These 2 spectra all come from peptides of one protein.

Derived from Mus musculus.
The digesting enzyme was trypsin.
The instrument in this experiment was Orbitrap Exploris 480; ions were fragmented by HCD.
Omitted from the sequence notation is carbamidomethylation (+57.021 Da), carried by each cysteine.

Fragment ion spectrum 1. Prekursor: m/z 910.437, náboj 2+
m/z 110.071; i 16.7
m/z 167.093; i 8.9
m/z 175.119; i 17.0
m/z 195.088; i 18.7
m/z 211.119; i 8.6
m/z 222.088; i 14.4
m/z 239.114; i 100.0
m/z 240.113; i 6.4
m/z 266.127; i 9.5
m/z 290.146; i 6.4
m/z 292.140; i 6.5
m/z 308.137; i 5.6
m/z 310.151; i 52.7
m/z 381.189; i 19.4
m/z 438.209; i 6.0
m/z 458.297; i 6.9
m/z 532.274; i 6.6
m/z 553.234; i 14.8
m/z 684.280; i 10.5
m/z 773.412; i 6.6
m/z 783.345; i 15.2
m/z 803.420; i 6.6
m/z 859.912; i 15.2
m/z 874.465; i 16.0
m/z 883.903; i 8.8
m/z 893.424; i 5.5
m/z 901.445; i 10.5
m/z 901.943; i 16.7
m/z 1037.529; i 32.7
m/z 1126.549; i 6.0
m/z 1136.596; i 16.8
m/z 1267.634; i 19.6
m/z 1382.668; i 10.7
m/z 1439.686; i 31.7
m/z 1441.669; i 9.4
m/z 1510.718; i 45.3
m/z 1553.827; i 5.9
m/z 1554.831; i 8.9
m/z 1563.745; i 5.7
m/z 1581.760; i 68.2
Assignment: THAAGDMVYTLQLEDR
Assignment confidence: firm, 99%
Marked peaks: 110.071 (immonium H), 175.119 (y1), 211.119 (a2), 239.114 (b2), 290.146 (y2), 292.140 (b3-H2O), 310.151 (b3), 381.189 (b4), 438.209 (b5), 532.274 (y4), 553.234 (b6), 684.280 (b7), 773.412 (y6), 783.345 (b8), 859.912 (y15 2+), 874.465 (y7), 1037.529 (y8), 1136.596 (y9), 1267.634 (y10), 1382.668 (y11), 1439.686 (y12), 1510.718 (y13), 1563.745 (y14-H2O), 1581.760 (y14)

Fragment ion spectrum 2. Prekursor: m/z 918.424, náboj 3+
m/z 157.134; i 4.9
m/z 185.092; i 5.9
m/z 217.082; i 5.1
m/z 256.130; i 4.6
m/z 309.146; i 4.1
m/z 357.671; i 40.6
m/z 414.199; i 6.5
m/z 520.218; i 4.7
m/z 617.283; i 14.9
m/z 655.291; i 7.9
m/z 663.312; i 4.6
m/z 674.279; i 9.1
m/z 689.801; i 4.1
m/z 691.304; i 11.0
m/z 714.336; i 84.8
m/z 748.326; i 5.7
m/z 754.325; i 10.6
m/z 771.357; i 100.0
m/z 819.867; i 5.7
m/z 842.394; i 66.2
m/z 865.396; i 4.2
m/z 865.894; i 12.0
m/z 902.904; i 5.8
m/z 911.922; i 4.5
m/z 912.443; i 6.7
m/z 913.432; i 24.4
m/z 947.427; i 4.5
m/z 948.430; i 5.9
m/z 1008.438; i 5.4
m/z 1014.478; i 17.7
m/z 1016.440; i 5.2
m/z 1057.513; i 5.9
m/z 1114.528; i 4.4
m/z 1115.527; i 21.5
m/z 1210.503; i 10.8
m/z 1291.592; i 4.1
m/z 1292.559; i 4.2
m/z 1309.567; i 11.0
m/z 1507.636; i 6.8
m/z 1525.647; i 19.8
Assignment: ALNDGGYGPYSDVSEITTAAGPPGQCR
Assignment confidence: firm, 99%
Marked peaks: 157.134 (a2), 217.082 (int. SE), 309.146 (y5 2+), 357.671 (y6 2+), 414.199 (b4), 617.283 (y5), 663.312 (a7), 674.279 (b7-NH3), 691.304 (b7), 714.336 (y6), 748.326 (b8), 754.325 (y7-NH3), 771.357 (y7), 842.394 (y8), 913.432 (y9), 1008.438 (b10), 1014.478 (y10), 1115.527 (y11), 1210.503 (b12), 1309.567 (b13), 1507.636 (b15-H2O), 1525.647 (b15)

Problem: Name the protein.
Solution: Fibronectin type III domain-containing protein 3B (Fndc3b, Q6NWW9).

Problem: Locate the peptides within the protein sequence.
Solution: ALNDGGYGPYSDVSEITTAAGPPGQCR (748-774), THAAGDMVYTLQLEDR (988-1003).

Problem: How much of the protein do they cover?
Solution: They cover 43 of 1207 residues (4%).